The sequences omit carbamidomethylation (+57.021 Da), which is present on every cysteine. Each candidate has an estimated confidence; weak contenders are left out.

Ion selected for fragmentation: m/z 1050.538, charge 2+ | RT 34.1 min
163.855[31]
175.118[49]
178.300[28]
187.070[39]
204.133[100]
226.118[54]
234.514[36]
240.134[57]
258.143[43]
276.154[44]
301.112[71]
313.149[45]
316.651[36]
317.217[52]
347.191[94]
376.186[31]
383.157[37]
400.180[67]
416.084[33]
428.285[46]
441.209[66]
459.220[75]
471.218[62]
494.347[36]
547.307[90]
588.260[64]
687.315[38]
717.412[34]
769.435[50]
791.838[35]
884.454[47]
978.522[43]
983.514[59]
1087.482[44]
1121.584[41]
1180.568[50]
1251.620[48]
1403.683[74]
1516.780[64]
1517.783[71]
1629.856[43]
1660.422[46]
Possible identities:
* DANVAILQNNRW[Dioxidation]NEILGK: very low, 35%
Neutral mass: 2099.061 Da
Explained peaks: 187.070 b2; 204.133 y2; 301.112 b3; 317.217 y3; 383.157 b4-NH3; 400.180 b4; 471.218 b5; 1403.683 y11; 1516.780 y12; 1517.783 y12 13C; 1629.856 y13

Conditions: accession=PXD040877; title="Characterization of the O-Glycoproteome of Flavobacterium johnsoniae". The sample was obtained from Flavobacterium johnsoniae UW101. Sample details: strain: UW101; material: soluble fraction; extract: SDS-PAGE gel bands, trypsin digest. Proteolytic enzyme: trypsin. Instrument for these spectra: Orbitrap Fusion Lumos.